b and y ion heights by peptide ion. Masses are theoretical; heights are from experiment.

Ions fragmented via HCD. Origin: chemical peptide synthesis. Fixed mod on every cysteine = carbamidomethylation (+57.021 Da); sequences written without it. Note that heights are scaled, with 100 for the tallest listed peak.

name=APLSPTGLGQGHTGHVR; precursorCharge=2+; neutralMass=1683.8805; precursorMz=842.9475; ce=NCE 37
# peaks
169.097=59.0 "b2"
175.119=35.0 "y1"
274.187=9.0 "y2"
282.181=13.0 "b3"
369.213=29.0 "b4"
411.246=6.0 "y3"
446.231=7.0 "y8++"
468.268=16.0 "y4"
531.284=6.0 "y10++"
559.794=17.0 "y11++"
569.315=19.0 "y5"
610.318=10.0 "y12++"
658.845=32.0 "y13++"
702.361=13.0 "y14++"
706.374=12.0 "y6"
763.396=38.0 "y7"
891.454=17.0 "y8"
948.476=60.0 "y9"
1061.560=18.0 "y10"
1118.581=40.0 "y11"
1219.629=17.0 "y12"
1316.682=100.0 "y13"
1403.714=34.0 "y14"
1516.798=19.0 "y15"
//

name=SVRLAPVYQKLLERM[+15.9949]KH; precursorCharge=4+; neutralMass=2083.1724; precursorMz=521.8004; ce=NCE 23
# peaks
156.077=60.0 "y1"
312.695=30.0 "b6++"
454.583=10.0 "y10+++"
519.957=10.0 "y12+++"
527.330=20.0 "b5"
535.811=10.0 "y8++"
599.840=20.0 "y9++"
643.708=100.0 "b16+++"
681.372=20.0 "y10++"
723.451=10.0 "b7"
//

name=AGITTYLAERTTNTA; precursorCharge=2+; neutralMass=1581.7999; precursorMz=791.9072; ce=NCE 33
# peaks
129.066=3.0 "b2"
191.103=11.0 "y2"
242.150=18.0 "b3"
343.198=27.0 "b4"
444.245=6.0 "b5"
607.309=7.0 "b6"
663.342=23.0 "y6"
720.393=4.0 "b7"
747.383=4.0 "b14++"
791.430=43.0 "b8"
792.385=64.0 "y7"
863.422=100.0 "y8"
976.506=99.0 "y9"
1076.573=11.0 "b10"
1139.569=70.0 "y10"
1177.621=4.0 "b11"
1240.617=57.0 "y11"
1278.669=6.0 "b12"
1341.664=33.0 "y12"
1392.712=7.0 "b13"
//

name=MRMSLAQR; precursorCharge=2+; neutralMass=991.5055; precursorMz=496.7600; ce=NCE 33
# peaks
175.119=100.0 "y1"
288.149=24.0 "b2"
303.178=7.0 "y2"
345.675=4.0 "b6++"
374.215=14.0 "y3"
419.189=4.0 "b3"
431.240=11.0 "y7++"
487.299=13.0 "y4"
506.221=11.0 "b4"
574.331=40.0 "y5"
619.305=31.0 "b5"
690.343=54.0 "b6"
705.371=92.0 "y6"
818.401=38.0 "b7"
//